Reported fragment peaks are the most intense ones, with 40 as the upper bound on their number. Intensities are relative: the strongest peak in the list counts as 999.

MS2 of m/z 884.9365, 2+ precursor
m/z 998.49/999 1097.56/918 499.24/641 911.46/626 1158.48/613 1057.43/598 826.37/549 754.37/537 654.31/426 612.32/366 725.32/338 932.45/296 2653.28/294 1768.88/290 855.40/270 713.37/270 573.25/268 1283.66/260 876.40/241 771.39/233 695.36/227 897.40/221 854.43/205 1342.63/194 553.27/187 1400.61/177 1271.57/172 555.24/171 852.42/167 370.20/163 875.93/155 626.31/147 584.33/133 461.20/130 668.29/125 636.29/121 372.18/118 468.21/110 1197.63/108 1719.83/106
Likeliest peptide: EDIQSVVSGVTTTYNR [99%]
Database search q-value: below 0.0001
Stretches of unproven order: E1-Q4, V10-T11, T13-R16
Fragment ions: y4 (553.27) | y5 (654.31) | y7 (854.43) | y8 (911.46) | y9 (998.49) | y10 (1097.56) | y12 (1283.66) | b5 (573.25) | b7 (771.39) | b4-H2O (468.21) | b5-H2O (555.24) | b7-NH3 (754.37) | precursor-H2O 2+ (875.93)

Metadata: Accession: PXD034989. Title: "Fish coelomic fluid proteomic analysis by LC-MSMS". Peptides were generated by digestion with trypsin. MS/MS acquired on timsTOF Pro.